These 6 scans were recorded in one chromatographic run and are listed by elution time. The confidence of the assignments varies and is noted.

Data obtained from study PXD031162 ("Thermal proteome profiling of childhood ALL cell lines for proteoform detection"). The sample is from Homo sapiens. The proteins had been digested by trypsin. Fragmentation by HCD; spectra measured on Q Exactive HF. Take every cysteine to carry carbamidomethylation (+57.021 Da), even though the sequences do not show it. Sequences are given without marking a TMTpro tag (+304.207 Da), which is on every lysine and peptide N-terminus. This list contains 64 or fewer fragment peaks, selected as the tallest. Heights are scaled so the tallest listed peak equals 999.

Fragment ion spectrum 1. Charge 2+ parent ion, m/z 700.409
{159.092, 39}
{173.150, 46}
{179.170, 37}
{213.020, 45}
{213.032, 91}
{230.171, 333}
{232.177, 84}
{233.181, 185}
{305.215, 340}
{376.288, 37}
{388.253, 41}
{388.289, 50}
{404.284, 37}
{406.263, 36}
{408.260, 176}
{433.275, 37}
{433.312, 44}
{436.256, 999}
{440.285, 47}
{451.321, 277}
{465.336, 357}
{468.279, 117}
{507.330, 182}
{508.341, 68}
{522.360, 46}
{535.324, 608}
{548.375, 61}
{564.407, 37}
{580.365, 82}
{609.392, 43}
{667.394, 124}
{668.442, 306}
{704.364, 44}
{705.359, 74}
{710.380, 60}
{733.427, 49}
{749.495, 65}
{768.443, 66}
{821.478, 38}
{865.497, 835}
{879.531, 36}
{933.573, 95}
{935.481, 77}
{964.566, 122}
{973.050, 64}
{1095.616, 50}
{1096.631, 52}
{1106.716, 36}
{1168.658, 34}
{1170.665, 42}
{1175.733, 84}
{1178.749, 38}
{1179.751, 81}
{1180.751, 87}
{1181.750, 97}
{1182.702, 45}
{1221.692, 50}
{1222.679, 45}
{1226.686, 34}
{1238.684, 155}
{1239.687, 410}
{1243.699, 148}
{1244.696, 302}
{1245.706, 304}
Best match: unassigned
Precursor neutral mass: 1398.803 Da

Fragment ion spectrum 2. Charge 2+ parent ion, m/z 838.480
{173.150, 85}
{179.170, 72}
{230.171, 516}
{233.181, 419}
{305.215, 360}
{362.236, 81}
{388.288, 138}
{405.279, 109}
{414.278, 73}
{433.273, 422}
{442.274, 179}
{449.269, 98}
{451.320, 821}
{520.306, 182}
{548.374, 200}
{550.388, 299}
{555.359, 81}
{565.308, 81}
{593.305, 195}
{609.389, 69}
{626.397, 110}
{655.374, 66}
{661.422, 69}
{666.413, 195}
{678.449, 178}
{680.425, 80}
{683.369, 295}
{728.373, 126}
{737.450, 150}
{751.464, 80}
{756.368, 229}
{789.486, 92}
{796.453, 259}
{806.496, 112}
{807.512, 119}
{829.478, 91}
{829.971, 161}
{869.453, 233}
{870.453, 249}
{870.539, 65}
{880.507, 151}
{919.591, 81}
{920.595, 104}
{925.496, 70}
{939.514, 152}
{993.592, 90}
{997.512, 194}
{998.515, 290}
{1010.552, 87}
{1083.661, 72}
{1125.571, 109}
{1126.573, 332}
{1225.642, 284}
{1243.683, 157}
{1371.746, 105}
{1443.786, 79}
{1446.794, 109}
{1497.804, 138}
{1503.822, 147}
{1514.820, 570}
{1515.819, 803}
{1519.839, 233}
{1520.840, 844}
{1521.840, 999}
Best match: GSAYLE(me)AGGTK
Match probability: 90%
Alternative assignments: -
Modifications: methylation on E6; Protein: Exosome complex component MTR3 (EXOSC6, Q5RKV6); Position in protein: 51-61; Precursor neutral mass: 1674.945 Da; Stretches of unproven order: G9-T10
Peaks accounted for: 451.320: y1; 609.389: y3; 666.413: y4; 737.450: y5; 880.507: y6; 993.592: y7; 362.236: b1; 449.269: b2; 520.306: b3; 683.369: b4; 796.453: b5; 939.514: b6; 1010.552: b7; 1225.642: b10; 655.374: a4; 829.478: precursor-H2O^2; 829.971: precursor-NH3^2; 305.215: tag ion

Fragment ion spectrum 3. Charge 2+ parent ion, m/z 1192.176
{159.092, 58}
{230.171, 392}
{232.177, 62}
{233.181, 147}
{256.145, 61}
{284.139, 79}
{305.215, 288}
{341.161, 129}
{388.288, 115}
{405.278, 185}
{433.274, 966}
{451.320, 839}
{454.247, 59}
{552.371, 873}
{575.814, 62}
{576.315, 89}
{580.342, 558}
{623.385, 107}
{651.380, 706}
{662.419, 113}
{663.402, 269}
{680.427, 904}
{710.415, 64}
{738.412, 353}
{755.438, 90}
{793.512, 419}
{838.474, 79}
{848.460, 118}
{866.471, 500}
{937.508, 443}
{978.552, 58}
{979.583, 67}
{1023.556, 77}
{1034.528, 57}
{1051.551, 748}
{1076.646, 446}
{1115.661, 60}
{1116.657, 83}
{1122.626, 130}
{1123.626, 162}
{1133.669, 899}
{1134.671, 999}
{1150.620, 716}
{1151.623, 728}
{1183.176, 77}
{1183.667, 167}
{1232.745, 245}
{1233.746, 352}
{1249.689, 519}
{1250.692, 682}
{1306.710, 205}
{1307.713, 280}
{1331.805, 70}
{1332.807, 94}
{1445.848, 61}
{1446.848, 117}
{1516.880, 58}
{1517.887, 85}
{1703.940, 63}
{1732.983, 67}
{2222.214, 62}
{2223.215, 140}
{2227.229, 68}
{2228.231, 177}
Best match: QFASQANVVGPWIQTK via the M+1 peak
Match probability: 90%
Alternative assignments: -
Modifications: only the fixed ones; Protein: Alpha-actinin-4 (ACTN4, O43707); Position in protein: 653-668; Precursor neutral mass: 2382.337 Da (M+1 peak); Stretches of unproven order: none
Peaks accounted for: 451.320: y1; 552.371: y2; 680.427: y3; 793.512: y4; 979.583: y5; 1076.646: y6; 1133.669: y7; 1232.745: y8; 1331.805: y9; 1445.848: y10; 1516.880: y11; 433.274: b1; 580.342: b2; 651.380: b3; 738.412: b4; 866.471: b5; 937.508: b6; 1051.551: b7; 1150.620: b8; 1249.689: b9; 1306.710: b10; 662.419: y3-H2O; 663.402: y3-NH3; 1115.661: y7-H2O; 848.460: b5-H2O; 1034.528: b7-NH3; 405.278: a1; 623.385: a3; 710.415: a4; 838.474: a5; 1023.556: a7; 1122.626: a8; 256.145: internal-PW-CO; 284.139: internal-PW; 341.161: internal-GPW; 454.247: internal-GPWI; 159.092: W immonium; 305.215: tag ion; 1116.657: y7-H2O isotope; 1123.626: a8 isotope; 1134.671: y7 isotope; 1151.623: b8 isotope; 1233.746: y8 isotope; 1250.692: b9 isotope; 1307.713: b10 isotope; 1332.807: y9 isotope; 1446.848: y10 isotope; 1517.887: y11 isotope

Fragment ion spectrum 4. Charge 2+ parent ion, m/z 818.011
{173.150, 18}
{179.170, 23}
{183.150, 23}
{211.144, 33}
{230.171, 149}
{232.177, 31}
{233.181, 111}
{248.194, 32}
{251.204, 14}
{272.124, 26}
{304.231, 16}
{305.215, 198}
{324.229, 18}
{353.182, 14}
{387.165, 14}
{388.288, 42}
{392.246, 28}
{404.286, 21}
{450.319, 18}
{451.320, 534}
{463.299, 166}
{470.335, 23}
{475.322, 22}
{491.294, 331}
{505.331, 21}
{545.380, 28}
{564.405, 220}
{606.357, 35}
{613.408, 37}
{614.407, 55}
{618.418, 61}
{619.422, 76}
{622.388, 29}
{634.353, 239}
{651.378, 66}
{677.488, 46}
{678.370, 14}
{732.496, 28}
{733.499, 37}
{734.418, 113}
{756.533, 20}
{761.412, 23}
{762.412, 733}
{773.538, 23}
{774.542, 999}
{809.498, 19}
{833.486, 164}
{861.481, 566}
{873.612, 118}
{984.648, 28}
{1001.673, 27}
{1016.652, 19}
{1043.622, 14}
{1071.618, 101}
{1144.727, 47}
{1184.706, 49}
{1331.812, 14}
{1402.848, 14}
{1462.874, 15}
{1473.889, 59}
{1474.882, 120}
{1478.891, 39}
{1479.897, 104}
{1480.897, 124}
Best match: WE(me)QVPLIK
Match probability: 90%
Alternative assignments: -
Modifications: methylation on E2; Protein: Thymidylate kinase (DTYMK, P23919); Position in protein: 77-84; Precursor neutral mass: 1634.007 Da; Stretches of unproven order: none
Peaks accounted for: 451.320: y1; 564.405: y2; 677.488: y3; 774.542: y4; 873.612: y5; 1001.673: y6; 1144.727: y7; 491.294: b1; 634.353: b2; 762.412: b3; 861.481: b4; 1071.618: b6; 1184.706: b7; 756.533: y4-H2O; 984.648: y6-NH3; 463.299: a1; 606.357: a2; 734.418: a3; 833.486: a4; 1043.622: a6; 809.498: precursor-NH3^2; 183.150: internal-PL-CO; 211.144: internal-PL; 272.124: internal-E(me)Q; 324.229: internal-PLI; 305.215: tag ion

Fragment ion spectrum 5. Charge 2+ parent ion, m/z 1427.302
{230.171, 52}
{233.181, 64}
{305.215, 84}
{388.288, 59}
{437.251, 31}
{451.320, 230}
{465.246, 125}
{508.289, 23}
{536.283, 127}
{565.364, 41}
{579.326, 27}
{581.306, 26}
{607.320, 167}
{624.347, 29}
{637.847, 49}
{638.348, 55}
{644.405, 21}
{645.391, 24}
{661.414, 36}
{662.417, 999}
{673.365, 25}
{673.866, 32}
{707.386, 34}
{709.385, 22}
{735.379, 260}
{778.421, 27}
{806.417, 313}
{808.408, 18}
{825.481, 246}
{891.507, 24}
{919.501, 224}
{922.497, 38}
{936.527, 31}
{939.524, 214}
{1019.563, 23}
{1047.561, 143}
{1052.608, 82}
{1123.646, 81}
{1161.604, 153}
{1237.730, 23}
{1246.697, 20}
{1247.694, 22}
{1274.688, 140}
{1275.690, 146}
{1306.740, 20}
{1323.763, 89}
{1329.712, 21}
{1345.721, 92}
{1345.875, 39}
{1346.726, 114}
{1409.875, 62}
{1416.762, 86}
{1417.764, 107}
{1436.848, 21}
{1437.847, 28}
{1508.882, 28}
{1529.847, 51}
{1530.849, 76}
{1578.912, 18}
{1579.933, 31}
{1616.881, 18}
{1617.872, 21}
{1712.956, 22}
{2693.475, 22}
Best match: CAAQALQNIAAISLAINYPNK via the M+1 peak
Match probability: 90%
Alternative assignments: -
Modifications: only the fixed ones; Protein: Zinc finger ZZ-type and EF-hand domain-containing protein 1 (ZZEF1, O43149); Position in protein: 2932-2952; Precursor neutral mass: 2852.589 Da (M+1 peak); Stretches of unproven order: none
Peaks accounted for: 451.320: y1; 565.364: y2; 662.417: y3; 825.481: y4; 939.524: y5; 1052.608: y6; 1123.646: y7; 1323.763: y9; 1436.848: y10; 1578.912: y12; 465.246: b1; 536.283: b2; 607.320: b3; 735.379: b4; 806.417: b5; 919.501: b6; 1047.561: b7; 1161.604: b8; 1274.688: b9; 1345.721: b10; 1416.762: b11; 1529.847: b12; 1616.881: b13; 644.405: y3-H2O; 645.391: y3-NH3; 922.497: y5-NH3; 1306.740: y9-NH3; 437.251: a1; 508.289: a2; 579.326: a3; 707.386: a4; 778.421: a5; 891.507: a6; 1019.563: a7; 1246.697: a9; 305.215: tag ion; 1247.694: a9 isotope; 1275.690: b9 isotope; 1346.726: b10 isotope; 1417.764: b11 isotope; 1437.847: y10 isotope; 1530.849: b12 isotope; 1617.872: b13 isotope

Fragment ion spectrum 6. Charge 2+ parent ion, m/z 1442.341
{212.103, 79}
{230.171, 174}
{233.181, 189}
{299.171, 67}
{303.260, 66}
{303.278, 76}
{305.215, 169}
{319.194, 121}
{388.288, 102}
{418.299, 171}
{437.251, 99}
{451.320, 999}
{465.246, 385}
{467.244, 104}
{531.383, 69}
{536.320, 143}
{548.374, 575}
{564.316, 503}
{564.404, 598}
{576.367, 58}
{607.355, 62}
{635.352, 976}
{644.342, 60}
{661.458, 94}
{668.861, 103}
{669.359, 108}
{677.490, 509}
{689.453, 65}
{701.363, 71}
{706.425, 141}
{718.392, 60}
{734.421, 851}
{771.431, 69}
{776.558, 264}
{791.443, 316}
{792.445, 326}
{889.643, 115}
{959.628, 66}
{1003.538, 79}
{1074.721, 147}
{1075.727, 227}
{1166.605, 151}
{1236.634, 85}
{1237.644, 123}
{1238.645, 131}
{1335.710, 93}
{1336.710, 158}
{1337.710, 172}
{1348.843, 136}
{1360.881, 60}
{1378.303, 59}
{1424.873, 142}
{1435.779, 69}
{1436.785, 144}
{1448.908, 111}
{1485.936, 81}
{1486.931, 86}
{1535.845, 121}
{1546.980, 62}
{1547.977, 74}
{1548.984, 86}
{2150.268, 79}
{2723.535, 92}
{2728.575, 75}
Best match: CVAVGPGGYAVVVCIGQIVLLK via the M+3 peak
Match probability: 70%
Alternative assignments: CVAVGPGGYAVVVCIGQ(deam)IVLLK via the M+2 peak (prob. 30%)
Deamidation and a 13C precursor both add about 1 Da.
Protein: WD repeat-containing protein 1 (WDR1, O75083); Position in protein: 412-433; Precursor neutral mass: 2882.667 Da (M+3 peak)
Peaks accounted for for the leading candidate: 451.320: y1; 564.404: y2; 677.490: y3; 776.558: y4; 889.643: y5; 1074.721: y7; 465.246: b1; 564.316: b2; 635.352: b3; 734.421: b4; 791.443: b5; 1236.634: b10; 1335.710: b11; 437.251: a1; 536.320: a2; 607.355: a3; 706.425: a4; 212.103: internal-GPG; 299.171: internal-IGQ; 305.215: tag ion; 792.445: b5 isotope; 1075.727: y7 isotope; 1237.644: b10 isotope; 1238.645: b10 2nd isotope; 1336.710: b11 isotope; 1337.710: b11 2nd isotope